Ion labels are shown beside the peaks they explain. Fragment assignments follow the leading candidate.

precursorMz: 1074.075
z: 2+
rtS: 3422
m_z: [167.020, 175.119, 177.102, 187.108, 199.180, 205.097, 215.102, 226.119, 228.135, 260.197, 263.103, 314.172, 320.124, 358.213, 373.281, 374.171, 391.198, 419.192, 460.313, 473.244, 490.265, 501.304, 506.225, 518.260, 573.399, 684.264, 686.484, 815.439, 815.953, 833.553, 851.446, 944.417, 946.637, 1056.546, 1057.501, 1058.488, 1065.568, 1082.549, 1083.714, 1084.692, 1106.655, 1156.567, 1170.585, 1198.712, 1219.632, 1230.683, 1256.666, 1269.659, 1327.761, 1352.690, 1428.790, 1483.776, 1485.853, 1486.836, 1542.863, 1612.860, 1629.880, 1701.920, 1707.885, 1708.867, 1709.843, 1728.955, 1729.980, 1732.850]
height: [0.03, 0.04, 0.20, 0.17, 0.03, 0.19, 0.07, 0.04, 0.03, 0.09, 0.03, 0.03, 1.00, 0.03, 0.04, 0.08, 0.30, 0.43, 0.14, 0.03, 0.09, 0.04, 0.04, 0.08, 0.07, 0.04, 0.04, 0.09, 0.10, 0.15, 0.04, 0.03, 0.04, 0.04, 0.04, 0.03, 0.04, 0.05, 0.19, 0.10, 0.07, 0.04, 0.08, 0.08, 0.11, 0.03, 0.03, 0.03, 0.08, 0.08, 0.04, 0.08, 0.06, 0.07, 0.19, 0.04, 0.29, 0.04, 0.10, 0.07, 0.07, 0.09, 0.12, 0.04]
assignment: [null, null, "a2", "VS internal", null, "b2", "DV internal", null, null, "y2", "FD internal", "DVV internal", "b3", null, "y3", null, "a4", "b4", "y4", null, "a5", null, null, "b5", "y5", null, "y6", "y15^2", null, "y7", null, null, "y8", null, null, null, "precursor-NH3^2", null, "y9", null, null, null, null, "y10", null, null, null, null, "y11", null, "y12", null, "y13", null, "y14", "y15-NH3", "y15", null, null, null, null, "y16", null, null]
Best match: GFDVVSGGTEN[Deamidated]HLFLLSLIK - favoured

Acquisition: The enzyme used for digestion was trypsin. For these measurements the instrument was Q Exactive.